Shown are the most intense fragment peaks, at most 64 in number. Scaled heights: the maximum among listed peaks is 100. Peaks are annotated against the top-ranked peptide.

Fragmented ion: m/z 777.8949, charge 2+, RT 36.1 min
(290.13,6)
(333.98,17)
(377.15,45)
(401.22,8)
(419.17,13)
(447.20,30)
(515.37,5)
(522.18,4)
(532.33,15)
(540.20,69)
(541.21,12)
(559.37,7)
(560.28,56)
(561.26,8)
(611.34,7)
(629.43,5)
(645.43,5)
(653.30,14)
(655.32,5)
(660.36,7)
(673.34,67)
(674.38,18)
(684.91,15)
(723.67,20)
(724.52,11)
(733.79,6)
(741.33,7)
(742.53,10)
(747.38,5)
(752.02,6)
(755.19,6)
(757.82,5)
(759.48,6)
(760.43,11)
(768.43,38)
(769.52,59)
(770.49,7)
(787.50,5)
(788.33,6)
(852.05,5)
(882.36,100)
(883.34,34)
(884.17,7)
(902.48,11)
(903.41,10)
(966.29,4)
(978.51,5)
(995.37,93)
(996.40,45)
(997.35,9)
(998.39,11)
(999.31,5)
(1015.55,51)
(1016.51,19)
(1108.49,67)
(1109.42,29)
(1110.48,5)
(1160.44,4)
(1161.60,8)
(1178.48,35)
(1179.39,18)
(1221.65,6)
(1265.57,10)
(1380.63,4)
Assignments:
m/z 290.13: y2
m/z 377.15: y3
m/z 540.20: y4
m/z 653.30: y5
m/z 768.43: y6
m/z 882.36: y7
m/z 995.37: y8
m/z 1108.49: y9
m/z 1221.65: y10
m/z 611.34: y10 2+
m/z 684.91: y11 2+
m/z 742.53: y12 2+
m/z 333.98: b3
m/z 447.20: b4
m/z 560.28: b5
m/z 673.34: b6
m/z 787.50: b7
m/z 902.48: b8
m/z 1015.55: b9
m/z 1178.48: b10
m/z 1265.57: b11
m/z 1380.63: b12
m/z 522.18: y4-H2O
m/z 978.51: y8-NH3
m/z 655.32: b6-H2O
m/z 998.39: b9-NH3
m/z 1160.44: b10-H2O
m/z 1161.60: b10-NH3
m/z 419.17: a4
m/z 532.33: a5
m/z 645.43: a6
m/z 759.48: a7
m/z 541.21: y4 isotope
m/z 561.26: b5 isotope
m/z 674.38: b6 isotope
m/z 883.34: y7 isotope
m/z 996.40: y8 isotope
m/z 999.31: b9-NH3 isotope
m/z 1016.51: b9 isotope
m/z 1109.42: y9 isotope
m/z 1179.39: b10 isotope
Possible identities:
- ADFIILNDIYSDR - 99%
Modified residues: none
Protein: UDP-N-acetylmuramate--L-alanine ligase (murC, A0ABT5UVH3)

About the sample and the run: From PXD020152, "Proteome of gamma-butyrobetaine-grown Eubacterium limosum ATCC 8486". Sample source (organism): Eubacterium limosum. Conditions of this sample: strain: ATCC 8486; genome: CP019962.1; material: cells; treatment: gamma-butyrobetaine as growth substrate; dose: 50 mM; medium: defined anaerobic low salt medium. Enzyme: trypsin. What were the spectra measured on? Orbitrap Fusion. The fragment scans are low resolution (about ±0.5 m/z).